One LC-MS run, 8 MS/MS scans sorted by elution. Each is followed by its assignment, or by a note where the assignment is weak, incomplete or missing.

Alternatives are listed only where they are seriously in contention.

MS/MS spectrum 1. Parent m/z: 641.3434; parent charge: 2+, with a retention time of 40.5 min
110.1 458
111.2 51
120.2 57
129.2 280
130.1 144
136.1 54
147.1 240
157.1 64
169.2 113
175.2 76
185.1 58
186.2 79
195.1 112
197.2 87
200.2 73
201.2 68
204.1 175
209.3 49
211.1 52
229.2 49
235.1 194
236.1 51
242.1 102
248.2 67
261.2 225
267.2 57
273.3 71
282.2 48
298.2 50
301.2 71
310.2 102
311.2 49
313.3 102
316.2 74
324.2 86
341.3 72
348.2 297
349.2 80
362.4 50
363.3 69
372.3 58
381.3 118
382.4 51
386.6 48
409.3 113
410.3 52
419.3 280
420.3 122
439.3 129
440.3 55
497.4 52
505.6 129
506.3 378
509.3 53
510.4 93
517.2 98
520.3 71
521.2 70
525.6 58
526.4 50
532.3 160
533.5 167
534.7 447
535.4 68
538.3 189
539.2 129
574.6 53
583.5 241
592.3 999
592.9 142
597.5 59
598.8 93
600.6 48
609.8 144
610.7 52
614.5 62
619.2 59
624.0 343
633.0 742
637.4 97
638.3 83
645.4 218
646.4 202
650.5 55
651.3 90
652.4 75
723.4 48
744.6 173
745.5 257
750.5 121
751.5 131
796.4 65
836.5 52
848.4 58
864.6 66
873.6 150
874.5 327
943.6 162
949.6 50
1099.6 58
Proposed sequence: VN(+0.98)GHEVLIASGGK (good)
Calculated monoisotopic mass: 1280.6725 Da
Fragment assignments:
* 110.1 = imm(H)
* 129.2 = y1-H2O+
* 147.1 = y1+
* 186.2 = y2-H2O+
* 197.2 = b2-H2O+
* 204.1 = y2+
* 261.2 = y3+
* 348.2 = y4+
* 381.3 = a4+
* 409.3 = b4+
* 419.3 = y5+
* 520.3 = b5-H2O+
* 532.3 = y6+
* 534.7 = y11++
* 538.3 = b5+
* 592.3 = y12++
* 637.4 = b6+
* 645.4 = y7+
* 744.6 = y8+
* 750.5 = b7+
* 873.6 = y9+

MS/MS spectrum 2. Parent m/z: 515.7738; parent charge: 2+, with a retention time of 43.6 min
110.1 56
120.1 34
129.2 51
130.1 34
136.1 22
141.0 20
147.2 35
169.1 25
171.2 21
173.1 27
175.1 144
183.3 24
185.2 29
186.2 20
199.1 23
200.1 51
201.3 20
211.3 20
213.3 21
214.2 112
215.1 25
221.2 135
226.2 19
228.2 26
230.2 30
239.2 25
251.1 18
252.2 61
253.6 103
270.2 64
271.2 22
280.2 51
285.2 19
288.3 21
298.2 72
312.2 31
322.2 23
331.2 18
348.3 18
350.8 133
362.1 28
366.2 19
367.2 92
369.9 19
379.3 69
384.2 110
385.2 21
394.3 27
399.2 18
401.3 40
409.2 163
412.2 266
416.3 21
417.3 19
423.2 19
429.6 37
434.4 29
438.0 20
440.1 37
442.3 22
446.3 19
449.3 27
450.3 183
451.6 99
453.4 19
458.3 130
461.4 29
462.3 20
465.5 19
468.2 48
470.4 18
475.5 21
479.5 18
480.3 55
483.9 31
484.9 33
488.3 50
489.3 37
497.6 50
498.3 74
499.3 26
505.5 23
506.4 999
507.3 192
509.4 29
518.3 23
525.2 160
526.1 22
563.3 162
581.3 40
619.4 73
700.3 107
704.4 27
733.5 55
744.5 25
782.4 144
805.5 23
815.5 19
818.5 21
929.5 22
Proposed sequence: unassigned

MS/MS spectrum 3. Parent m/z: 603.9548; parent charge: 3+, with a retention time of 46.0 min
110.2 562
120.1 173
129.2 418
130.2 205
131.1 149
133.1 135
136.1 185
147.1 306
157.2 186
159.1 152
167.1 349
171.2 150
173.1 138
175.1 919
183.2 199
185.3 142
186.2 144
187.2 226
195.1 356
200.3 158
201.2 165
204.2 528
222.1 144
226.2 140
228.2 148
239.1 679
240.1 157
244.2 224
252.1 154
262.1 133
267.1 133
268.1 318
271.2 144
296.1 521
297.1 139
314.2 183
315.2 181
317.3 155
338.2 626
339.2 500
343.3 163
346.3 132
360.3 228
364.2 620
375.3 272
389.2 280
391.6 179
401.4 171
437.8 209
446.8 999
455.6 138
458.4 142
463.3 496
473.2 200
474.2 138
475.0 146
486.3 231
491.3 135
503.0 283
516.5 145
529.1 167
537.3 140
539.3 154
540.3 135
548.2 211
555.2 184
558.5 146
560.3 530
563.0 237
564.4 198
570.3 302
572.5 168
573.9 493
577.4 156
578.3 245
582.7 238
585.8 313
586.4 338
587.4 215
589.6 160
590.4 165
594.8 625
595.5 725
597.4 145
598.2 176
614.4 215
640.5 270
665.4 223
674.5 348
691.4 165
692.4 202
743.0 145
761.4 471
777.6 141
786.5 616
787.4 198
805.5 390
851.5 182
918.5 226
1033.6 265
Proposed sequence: not identified

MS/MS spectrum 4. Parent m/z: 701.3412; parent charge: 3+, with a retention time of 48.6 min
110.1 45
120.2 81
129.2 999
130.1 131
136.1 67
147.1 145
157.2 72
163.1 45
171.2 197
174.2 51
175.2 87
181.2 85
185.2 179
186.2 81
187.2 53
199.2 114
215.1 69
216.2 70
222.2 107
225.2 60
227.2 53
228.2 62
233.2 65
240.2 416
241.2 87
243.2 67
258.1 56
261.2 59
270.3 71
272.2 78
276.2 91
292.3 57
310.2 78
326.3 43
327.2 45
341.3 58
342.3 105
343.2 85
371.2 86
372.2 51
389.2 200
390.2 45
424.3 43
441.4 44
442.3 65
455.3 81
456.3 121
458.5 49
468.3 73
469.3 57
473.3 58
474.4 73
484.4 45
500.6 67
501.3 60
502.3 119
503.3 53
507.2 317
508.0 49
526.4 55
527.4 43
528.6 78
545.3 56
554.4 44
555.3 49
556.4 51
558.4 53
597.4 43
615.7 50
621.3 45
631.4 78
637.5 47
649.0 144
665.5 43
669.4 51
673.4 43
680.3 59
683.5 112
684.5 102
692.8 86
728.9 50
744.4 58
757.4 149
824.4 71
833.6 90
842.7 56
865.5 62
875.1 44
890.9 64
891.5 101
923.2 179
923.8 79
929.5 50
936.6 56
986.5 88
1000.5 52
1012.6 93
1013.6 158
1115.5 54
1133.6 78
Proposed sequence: EKPTW(+3.99)LEVDAGKM(+15.99)EGTYK (good)
Calculated monoisotopic mass: 2101.0038 Da
Fragment assignments:
* 129.2 = y1-H2O+
* 136.1 = imm(Y)
* 147.1 = y1+
* 240.2 = b2-H2O+
* 258.1 = b2+
* 310.2 = y2+
* 327.2 = a3+
* 456.3 = b4+
* 468.3 = y4+
* 558.4 = y10++
* 597.4 = y5+
* 728.9 = y13++
* 923.2 = y16++
* 929.5 = y8+
* 1000.5 = y9+
* 1115.5 = y10+

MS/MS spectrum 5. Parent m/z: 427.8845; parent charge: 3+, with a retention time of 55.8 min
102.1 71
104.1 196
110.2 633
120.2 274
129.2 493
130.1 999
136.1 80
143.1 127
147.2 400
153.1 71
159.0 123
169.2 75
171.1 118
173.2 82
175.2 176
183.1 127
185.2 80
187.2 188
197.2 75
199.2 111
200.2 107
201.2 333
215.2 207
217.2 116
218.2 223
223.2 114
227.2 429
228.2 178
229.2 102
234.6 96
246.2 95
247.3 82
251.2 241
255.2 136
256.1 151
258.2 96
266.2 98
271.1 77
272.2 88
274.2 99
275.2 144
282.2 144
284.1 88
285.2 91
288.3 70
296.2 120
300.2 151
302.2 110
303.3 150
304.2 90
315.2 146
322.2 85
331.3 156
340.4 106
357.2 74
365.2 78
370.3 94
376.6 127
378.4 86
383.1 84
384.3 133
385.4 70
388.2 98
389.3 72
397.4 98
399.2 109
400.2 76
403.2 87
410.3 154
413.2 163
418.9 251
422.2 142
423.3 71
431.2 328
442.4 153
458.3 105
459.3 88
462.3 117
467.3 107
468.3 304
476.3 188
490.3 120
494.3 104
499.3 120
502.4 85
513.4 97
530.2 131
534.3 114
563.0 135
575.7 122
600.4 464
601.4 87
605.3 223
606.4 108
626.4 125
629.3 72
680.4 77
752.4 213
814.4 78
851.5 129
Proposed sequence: (+26.02)-MGSEVFHHLAK (good)
Calculated monoisotopic mass: 1280.6336 Da
Fragment assignments:
* 104.1 = imm(M)
* 110.2 = imm(H)
* 120.2 = imm(F)
* 129.2 = y1-H2O+
* 130.1 = a1+
* 147.2 = y1+
* 215.2 = b2+
* 218.2 = y2+
* 274.2 = a3+
* 284.1 = b3-H2O+
* 302.2 = b3+
* 303.3 = y5++
* 331.3 = y3+
* 413.2 = b4-H2O+
* 431.2 = b4+
* 468.3 = y4+
* 476.3 = b8++
* 530.2 = b5+
* 534.3 = y9++
* 563.0 = y10++
* 605.3 = y5+
* 606.4 = y5+ M+1
* 752.4 = y6+
* 814.4 = b7+
* 851.5 = y7+

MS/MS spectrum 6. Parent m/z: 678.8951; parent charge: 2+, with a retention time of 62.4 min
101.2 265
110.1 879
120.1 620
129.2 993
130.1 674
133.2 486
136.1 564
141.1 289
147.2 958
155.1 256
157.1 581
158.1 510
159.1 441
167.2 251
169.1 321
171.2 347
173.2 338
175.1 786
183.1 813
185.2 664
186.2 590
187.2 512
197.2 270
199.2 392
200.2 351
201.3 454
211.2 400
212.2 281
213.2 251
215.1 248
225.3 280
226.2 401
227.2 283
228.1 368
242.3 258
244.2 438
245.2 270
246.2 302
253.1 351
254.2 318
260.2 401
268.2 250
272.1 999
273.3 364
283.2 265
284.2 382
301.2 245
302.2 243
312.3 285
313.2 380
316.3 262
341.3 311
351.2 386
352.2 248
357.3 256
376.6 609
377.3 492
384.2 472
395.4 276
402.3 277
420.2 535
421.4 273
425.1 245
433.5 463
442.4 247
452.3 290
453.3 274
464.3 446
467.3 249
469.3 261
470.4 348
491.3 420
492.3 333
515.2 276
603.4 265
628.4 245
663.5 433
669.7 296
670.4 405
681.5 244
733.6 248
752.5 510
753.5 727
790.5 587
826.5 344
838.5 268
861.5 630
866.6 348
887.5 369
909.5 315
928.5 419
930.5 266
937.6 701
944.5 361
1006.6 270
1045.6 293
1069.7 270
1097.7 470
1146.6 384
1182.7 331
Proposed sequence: RLSIPNAIAC(+57.02)IK with an M+1 precursor (tentative); alternatively RLSIPN(+0.98)AIAC(+57.02)IK (tentative)
The extra dalton could be deamidation or an isotope peak.
Fragment assignments (top candidate):
* 129.2 = a1+
* 147.2 = y1+
* 242.3 = a2+ or y2-H2O+
* 260.2 = y2+
* 357.3 = b3+
* 395.4 = y7++
* 402.3 = y3-H2O+
* 420.2 = y3+
* 442.4 = a4+
* 452.3 = b4-H2O+
* 470.4 = b4+
* 491.3 = y4+
* 669.7 = p-H2O++
* 681.5 = b6+
* 752.5 = b7+

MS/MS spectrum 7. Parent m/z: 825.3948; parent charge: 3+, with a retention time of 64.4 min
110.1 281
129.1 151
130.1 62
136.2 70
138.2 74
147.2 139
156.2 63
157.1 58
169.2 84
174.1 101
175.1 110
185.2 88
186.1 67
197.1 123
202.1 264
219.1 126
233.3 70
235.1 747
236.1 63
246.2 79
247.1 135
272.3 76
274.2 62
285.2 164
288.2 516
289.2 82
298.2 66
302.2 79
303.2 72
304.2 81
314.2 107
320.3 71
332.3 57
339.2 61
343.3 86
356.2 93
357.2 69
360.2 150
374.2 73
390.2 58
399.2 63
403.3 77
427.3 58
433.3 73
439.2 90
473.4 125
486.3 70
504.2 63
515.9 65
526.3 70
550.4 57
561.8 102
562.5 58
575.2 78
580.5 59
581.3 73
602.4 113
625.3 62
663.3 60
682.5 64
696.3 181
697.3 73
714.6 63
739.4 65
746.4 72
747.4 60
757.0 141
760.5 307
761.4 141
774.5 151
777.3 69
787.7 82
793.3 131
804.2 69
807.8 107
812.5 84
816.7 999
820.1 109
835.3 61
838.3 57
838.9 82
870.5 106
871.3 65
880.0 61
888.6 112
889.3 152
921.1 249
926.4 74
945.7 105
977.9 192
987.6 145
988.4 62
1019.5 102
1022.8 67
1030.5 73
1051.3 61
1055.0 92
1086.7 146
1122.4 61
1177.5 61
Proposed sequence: NSTAM(+15.99)LTTFNEVNM(+31.99)KPIMDLR (tentative); alternatively NSTAM(+15.99)LTTFNEVNMKPIM(+31.99)DLR (speculative)
The doubt is over which residue is modified.
Fragment assignments (top candidate):
* 174.1 = a2+
* 175.1 = y1+
* 202.1 = b2+
* 288.2 = y2+
* 356.2 = b4-H2O+
* 374.2 = b4+
* 403.3 = y3+
* 504.2 = b5-NH3+
* 663.3 = b12++
* 746.4 = y12++
* 787.7 = y20+++
* 820.1 = y13++
* 870.5 = y14++
* 921.1 = y15++
* 977.9 = y16++
* 1086.7 = y18++

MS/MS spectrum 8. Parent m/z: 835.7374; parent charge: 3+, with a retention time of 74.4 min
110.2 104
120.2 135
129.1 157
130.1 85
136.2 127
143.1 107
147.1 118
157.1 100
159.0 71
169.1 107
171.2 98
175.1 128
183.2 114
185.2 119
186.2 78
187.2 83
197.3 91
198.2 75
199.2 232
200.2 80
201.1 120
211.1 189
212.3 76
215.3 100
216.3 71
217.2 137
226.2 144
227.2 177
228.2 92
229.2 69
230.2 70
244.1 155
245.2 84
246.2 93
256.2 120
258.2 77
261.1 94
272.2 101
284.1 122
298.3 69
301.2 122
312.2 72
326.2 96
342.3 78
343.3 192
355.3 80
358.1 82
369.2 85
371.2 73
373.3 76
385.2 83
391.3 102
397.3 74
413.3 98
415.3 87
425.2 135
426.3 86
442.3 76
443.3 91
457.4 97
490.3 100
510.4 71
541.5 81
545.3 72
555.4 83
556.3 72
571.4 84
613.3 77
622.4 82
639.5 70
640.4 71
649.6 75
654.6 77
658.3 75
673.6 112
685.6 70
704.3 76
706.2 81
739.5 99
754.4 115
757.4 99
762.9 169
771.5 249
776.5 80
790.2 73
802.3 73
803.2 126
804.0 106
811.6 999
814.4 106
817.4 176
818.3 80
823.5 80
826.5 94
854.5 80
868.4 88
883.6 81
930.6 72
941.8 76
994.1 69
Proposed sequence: LLN(+0.98)ENDALPPLANFQDHSGDAPR (tentative); alternatively LLNEN(+0.98)DALPPLANFQDHSGDAPR (speculative); alternatively LLNENDALPPLAN(+0.98)FQDHSGDAPR (speculative); alternatively LLNENDALPPLANFQ(+0.98)DHSGDAPR (speculative)
The doubt is over which residue is modified.
Fragment assignments (top candidate):
* 110.2 = imm(H)
* 120.2 = imm(F)
* 175.1 = y1+
* 199.2 = a2+
* 227.2 = b2+
* 258.2 = y5++
* 272.2 = y2+
* 326.2 = y3-NH3+
* 342.3 = b3+
* 343.3 = y3+
* 622.4 = y11++
* 739.5 = y7+
* 771.5 = b7+
* 811.6 = y15++
* 826.5 = b15++
* 854.5 = y8+

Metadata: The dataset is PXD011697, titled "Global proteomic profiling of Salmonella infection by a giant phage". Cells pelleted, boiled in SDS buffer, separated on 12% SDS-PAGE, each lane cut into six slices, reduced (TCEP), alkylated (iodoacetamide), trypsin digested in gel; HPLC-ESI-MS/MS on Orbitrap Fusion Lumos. Recorded for this sample: organism: Salmonella enterica serovar Typhimurium; material: cells; medium: M9CA medium with glucose. The peptides come from proteins digested with trypsin. Spectrometer: Orbitrap Fusion Lumos. Fragment m/z values are accurate only to about 0.5.